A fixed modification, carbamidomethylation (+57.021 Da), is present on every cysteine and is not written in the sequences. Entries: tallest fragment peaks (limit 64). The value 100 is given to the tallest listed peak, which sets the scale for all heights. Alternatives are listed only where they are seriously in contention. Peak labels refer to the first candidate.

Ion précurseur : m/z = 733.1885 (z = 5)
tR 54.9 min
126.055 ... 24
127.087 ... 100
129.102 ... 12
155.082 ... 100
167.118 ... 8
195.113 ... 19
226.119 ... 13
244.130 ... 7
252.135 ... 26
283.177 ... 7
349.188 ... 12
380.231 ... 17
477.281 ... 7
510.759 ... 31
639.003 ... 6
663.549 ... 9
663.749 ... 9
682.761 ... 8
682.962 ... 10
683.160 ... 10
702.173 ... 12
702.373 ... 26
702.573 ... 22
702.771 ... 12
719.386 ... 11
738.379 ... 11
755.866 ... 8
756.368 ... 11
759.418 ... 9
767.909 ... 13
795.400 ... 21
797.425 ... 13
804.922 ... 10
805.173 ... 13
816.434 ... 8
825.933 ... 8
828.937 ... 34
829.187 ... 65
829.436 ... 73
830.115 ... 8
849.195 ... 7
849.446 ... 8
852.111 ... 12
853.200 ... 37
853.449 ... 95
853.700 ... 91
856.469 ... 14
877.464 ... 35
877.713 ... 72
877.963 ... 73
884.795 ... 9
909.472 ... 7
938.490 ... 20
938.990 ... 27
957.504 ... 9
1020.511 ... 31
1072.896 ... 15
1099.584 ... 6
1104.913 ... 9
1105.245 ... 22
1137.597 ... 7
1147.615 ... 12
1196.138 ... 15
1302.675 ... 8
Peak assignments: 738.379 = y(7)+, 795.400 = y(8)+ +G, 1020.511 = y(10)+ +PQ, 510.759 = y(10)++, 1302.675 = y(13)+ +PGK, 797.425 = y(16)++ +PPP, 825.933 = y(17)++ +G, 938.490 = y(19)++ +PQ, 852.111 = y(26)+++, 1104.913 = y(34)+++, 682.761 = y(35)^5 +P, 702.173 = y(36)^5 +P, 155.082 = b(2)+ +GP, 252.135 = b(3)+ +P, 349.188 = b(4)+ +P, 129.102 = y(1)-H2O+, 244.130 = y(2)-H2O+, 127.087 = a(2)+, 283.177 = int(PGK), 380.231 = int(PPGK), 477.281 = int(PPPGK), 682.962 = y(35)^5 M+1, 683.160 = y(35)^5 M+2, 702.373 = y(36)^5 M+1, 702.573 = y(36)^5 M+2, 702.771 = y(36)^5 M+3, 938.990 = y(19)++ M+1, 1105.245 = y(34)+++ M+1
Assignment: GPPPPPGKPQGPPPQGGNKPQGPPPPGKPQGPPPQGDK at M+1
Probability correct: 85%
Other possibilities: none close
Modified residues: none; Intensity explained: 41%; Bond coverage: 11 of 37

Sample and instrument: Sample origin: Homo sapiens. The data were collected using HCD fragmentation.